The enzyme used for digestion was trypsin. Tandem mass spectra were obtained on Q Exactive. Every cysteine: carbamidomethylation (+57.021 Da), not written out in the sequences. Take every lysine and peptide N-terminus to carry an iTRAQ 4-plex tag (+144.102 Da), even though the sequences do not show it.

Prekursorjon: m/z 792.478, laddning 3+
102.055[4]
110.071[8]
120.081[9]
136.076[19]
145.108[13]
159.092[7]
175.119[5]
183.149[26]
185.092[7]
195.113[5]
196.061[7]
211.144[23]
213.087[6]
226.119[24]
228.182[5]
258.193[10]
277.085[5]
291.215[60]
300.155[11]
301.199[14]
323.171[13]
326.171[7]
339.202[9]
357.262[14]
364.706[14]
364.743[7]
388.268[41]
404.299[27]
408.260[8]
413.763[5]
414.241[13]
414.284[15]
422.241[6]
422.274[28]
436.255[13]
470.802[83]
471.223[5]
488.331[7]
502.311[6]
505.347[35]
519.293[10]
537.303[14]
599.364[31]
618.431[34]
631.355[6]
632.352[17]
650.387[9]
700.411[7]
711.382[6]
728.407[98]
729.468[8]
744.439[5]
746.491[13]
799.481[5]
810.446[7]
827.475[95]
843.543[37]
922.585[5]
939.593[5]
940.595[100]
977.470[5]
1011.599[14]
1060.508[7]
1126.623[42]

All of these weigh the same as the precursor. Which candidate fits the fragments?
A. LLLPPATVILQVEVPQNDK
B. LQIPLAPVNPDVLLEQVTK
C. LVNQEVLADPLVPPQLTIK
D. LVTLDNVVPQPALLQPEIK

C, LVNQEVLADPLVPPQLTIK. Matched b and y ions by option: 2 for A, 3 for B, 16 for C and 4 for D.

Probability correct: 99%
Identified fragments: 102.055 [imm. E] | 145.108 [intact tag] | 183.149 [PL-CO internal] | 185.092 [DP-CO internal] | 195.113 [PP internal] | 211.144 [PL internal] | 213.087 [DP internal] | 226.119 [PQ internal] | 258.193 [b1] | 291.215 [y1] | 300.155 [LAD internal] | 323.171 [PPQ internal] | 326.171 [DPL internal] | 339.202 [PQL internal] | 357.262 [b2] | 364.743 [y5-H2O++] | 404.299 [y2] | 413.763 [y6-NH3++] | 422.241 [VPPQ internal] | 422.274 [y6++] | 436.255 [PPQL internal] | 470.802 [y7++] | 471.223 [VNQE internal] | 505.347 [y3] | 537.303 [PPQLT internal] | 599.364 [b4] | 618.431 [y4] | 650.387 [PPQLTI internal] | 700.411 [a5] | 711.382 [b5-NH3] | 728.407 [b5] | 729.468 [y5-NH3] | 746.491 [y5] | 799.481 [a6] | 810.446 [b6-NH3] | 827.475 [b6] | 843.543 [y6] | 922.585 [y7-H2O] | 940.595 [y7] | 1011.599 [b8] | 1126.623 [b9]